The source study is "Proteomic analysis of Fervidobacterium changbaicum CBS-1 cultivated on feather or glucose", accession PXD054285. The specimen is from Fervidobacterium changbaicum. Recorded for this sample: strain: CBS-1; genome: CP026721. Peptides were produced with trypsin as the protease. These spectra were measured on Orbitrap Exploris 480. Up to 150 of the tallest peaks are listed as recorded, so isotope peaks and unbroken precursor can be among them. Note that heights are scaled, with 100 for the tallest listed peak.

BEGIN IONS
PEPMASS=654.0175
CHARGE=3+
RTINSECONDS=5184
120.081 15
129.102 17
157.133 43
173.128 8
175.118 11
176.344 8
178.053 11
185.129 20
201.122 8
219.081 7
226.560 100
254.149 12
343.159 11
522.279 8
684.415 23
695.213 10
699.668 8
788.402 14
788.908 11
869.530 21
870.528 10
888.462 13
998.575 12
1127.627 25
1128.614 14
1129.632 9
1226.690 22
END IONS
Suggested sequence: ALSISMMVEEGKPIIWR, probability 0.99
Mods: none
Chemical formula: C88H146N22O24S2
Error: -0.8 ppm
Explained intensity: 55%
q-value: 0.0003
Protein match: Iron-sulfur cluster carrier protein (CBS1_00455, A0ABX5QPI3)
Protein's organism: Fervidobacterium changbaicum
Ions assigned:
157.133: a2
1127.627: y9
684.415: y5
1226.690: y10
869.530: y7
185.129: b2
788.402: y13++
888.462: y15++
998.575: y8
254.149: b3-H2O
788.908: y13++ isotope
175.118: y1
870.528: y7 isotope
173.128: int(LS-CO)
201.122: int(LS)
219.081: int(SM)